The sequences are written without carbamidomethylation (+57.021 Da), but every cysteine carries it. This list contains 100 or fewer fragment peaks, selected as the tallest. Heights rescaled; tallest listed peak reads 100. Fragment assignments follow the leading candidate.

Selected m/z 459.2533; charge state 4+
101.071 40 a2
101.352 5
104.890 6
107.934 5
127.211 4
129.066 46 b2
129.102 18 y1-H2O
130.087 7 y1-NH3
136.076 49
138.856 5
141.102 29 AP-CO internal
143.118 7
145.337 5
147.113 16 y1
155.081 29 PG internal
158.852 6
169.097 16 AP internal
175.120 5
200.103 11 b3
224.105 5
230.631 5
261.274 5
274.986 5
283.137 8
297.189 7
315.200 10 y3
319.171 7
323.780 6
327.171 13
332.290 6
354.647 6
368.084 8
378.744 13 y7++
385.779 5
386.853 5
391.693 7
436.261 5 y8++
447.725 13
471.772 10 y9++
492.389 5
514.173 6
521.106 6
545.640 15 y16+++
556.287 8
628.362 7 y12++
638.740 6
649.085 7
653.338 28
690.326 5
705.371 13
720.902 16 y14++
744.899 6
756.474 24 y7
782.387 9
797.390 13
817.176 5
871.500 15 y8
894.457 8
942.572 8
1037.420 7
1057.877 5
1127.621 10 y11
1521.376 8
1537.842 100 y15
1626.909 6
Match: GAAPPGQKGQAN[Deamidated]ATRIPAK
Assignment confidence: high, 99%
Chemical formula: C78H132N26O25; Explained intensity: 54%; Bonds covered: 11 of 18; Protein match: Microtubule-associated protein tau (MAPT, P10636); Species: Homo sapiens; Measured neutral mass: 1832.984 Da

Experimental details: The sample originates from Homo sapiens. The sample: material: brain entorhinal cortex; extract: Tau immunoprecipitate, Triton-soluble, in-gel digest. The proteins had been digested by trypsin. The spectra were recorded on LTQ Orbitrap Velos.